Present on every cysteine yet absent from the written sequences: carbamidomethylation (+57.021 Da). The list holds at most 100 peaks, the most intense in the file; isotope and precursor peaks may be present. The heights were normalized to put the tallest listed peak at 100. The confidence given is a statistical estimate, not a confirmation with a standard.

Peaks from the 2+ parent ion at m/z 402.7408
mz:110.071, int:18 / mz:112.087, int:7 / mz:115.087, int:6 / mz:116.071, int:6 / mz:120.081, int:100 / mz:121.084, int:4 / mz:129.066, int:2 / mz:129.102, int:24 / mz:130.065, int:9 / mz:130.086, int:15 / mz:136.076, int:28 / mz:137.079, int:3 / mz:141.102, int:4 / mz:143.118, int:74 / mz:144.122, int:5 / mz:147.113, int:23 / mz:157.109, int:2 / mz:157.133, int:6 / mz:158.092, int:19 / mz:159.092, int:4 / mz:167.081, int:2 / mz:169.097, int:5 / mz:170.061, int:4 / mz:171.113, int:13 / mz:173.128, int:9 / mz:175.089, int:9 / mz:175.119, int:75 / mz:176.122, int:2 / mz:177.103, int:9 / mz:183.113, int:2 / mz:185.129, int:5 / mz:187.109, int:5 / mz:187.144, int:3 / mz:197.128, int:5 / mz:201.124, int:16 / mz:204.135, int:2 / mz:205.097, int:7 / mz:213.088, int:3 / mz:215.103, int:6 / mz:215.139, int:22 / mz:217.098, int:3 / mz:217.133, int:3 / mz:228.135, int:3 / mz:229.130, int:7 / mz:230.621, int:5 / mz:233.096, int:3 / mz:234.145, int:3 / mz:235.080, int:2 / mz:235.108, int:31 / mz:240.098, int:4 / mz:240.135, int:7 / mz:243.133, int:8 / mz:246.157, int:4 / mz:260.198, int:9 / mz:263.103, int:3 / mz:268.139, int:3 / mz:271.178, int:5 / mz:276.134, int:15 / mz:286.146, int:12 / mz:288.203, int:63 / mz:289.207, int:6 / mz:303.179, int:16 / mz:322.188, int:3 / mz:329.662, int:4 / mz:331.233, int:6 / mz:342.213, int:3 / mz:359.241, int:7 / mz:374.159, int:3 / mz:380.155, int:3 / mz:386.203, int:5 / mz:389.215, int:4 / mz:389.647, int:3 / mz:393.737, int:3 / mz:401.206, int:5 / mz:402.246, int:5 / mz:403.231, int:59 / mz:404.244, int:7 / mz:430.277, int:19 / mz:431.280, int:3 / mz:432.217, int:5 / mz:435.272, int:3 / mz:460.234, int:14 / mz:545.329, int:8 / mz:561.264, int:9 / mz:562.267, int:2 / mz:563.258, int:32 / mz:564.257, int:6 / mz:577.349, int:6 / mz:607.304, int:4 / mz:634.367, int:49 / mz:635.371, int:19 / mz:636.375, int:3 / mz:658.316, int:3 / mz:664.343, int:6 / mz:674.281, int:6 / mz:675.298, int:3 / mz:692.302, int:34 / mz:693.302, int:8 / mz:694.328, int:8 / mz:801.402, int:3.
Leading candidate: GIGFAIAR [99%]
Mods: none
Calculated mass: 803.4654 Da
Precursor error: +2.1 ppm
Matched intensity: 38%
Taxon: Oryctolagus cuniculus
Observed mass: 803.467 Da
Order taken from the database: G1-I2
Assignments: Imm-F = 120.081; y1 = 175.119; a2 = 143.118; y6 = 634.367; y6+i = 635.371; y4 = 430.277; y1-NH3 = 158.092; GFA internal = 276.134; b2 = 171.113; Imm-R-NH3 = 112.087; y3 = 359.241; y2-NH3 = 229.130; y5 = 577.349; a2+i = 144.122; Imm-F+i = 121.084; y2 = 246.157; parent-H2O²⁺ = 393.737; y3-NH3 = 342.213; y4+i = 431.280; b3 = 228.135; y6+2i = 636.375; y1-H2O = 157.109; y1+i = 176.122

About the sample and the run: Taxon: Oryctolagus cuniculus. The sample: material: brain-derived extracellular vesicles. Digestion: trypsin. These spectra were measured on Orbitrap Exploris 240.